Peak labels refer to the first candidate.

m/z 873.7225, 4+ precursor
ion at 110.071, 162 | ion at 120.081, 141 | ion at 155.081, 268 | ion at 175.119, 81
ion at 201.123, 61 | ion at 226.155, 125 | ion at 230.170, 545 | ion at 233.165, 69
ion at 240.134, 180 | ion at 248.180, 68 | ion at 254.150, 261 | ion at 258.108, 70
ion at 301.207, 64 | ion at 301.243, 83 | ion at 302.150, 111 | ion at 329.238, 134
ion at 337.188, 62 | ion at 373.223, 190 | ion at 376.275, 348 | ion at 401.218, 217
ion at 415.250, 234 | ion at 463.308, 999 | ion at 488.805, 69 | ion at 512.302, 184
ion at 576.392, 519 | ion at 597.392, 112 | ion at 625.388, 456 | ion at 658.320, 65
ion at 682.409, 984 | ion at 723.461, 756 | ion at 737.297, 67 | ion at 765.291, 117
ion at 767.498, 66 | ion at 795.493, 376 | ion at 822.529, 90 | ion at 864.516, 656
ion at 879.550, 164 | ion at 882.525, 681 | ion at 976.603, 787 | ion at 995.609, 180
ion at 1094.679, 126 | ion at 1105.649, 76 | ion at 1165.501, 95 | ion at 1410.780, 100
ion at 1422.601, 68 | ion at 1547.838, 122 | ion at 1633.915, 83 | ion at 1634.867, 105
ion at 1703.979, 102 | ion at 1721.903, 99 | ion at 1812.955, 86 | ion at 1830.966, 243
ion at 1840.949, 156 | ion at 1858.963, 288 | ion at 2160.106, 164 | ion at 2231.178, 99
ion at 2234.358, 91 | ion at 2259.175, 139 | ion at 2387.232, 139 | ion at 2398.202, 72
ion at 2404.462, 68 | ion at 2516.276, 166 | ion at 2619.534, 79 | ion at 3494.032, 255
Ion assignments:
* 376.275 = y1 +K(tmt)
* 463.308 = y2 +S
* 576.392 = y3 +I
* 723.461 = y4 +F
* 822.529 = y5 +V
* 879.550 = y6 +G
* 976.603 = y7 +P
* 488.805 = y7^2+
* 1105.649 = y8 +E
* 1633.915 = y13
* 2398.202 = y21
* 301.207 = b1 +(tmt)-A
* 415.250 = b3 +GG
* 512.302 = b4 +P
* 625.388 = b5 +L
* 682.409 = b6 +G
* 795.493 = b7 +L
* 882.525 = b8 +S
* 995.609 = b9 +I
* 1094.679 = b10 +V
* 1410.780 = b14
* 1547.838 = b15 +H
* 1634.867 = b16 +S
* 1721.903 = b17 +S
* 1858.963 = b18 +H
* 2160.106 = b21 +PFG
* 2259.175 = b22 +V
* 2387.232 = b23 +Q
* 2516.276 = b24 +E
* 864.516 = b8-H2O
* 1840.949 = b18-H2O
* 597.392 = a5
* 767.498 = a7
* 1830.966 = a18
* 2231.178 = a22
* 155.081 = int(GP)
* 201.123 = int(LS)
* 254.150 = int(PGV)
* 258.108 = int(QE)
* 302.150 = int(PFG)
* 401.218 = int(PFGV)
* 658.320 = int(PFGVQE)
* 110.071 = imm(H)
* 120.081 = imm(F)
* 230.170 = cleaved tag
Candidate: (tmt)-AGGPLGLSIVGGSDHSSHPFGVQEPGVFISK(tmt) (prob. 0.99)
Modified residues: a TMT 6/10/11-plex tag on the N-terminus and a TMT 6/10/11-plex tag on K31
Calculated mass: 3490.8614 Da
Bonds covered: 24 of 30
Species: Homo sapiens
Order not fixed by the main ion series: G11-D14, P19-G21

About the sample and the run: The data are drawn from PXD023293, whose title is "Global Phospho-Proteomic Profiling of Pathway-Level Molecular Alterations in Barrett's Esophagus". The analysed material came from Homo sapiens. Conditions of this sample: material: esophageal biopsy; multiplexed: Barrett's esophagus, paired adjacent normal and non-Barrett's control biopsies. The protease used was trypsin. Instrument for these spectra: Q Exactive HF-X. Charge deconvolution was applied to those fragments whose charge was readable.